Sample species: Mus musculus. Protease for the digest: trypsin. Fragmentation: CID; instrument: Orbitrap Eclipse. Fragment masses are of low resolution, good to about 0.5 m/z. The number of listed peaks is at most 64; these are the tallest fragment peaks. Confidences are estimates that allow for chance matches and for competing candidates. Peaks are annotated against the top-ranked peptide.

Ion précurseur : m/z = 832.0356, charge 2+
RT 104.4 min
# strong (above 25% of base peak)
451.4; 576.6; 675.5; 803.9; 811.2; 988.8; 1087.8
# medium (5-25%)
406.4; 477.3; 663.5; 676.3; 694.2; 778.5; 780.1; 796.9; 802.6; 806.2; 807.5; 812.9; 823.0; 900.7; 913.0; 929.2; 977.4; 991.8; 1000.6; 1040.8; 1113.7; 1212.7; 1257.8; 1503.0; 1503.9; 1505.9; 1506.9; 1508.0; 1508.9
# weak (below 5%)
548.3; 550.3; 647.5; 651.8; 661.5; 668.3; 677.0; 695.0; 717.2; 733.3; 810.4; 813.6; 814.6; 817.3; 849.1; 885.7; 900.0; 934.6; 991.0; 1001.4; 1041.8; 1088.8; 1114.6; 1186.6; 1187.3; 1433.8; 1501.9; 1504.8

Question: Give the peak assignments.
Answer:
- y1 +K[TMTpro], 451.4
- y2 +V, 550.3
- y3 +L, 663.5
- y4 +D, 778.5
- y6 +PL, 988.8
- y7 +V, 1087.8
- y9 +AV, 1257.8
- b1 +[TMTpro]-T, 406.4
- b2 +A, 477.3
- b3 +V, 576.6
- b4 +V, 675.5
- b6 +PL, 885.7
- b7 +D, 1000.6
- b8 +L, 1113.7
- b9 +V, 1212.7
- a3, 548.3
- a4, 647.5
- p-18^2, 823.0
- y7 13C, 1088.8
- b8 13C, 1114.6

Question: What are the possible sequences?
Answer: [TMTpro]-TAVVPLDLVK[TMTpro]
Assignment confidence: secure

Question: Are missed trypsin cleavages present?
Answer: No missed sites.

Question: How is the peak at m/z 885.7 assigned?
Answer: The annotation at m/z 885.7 is b6, which stands for the first 6 residues (TAVVPL), charge 1+.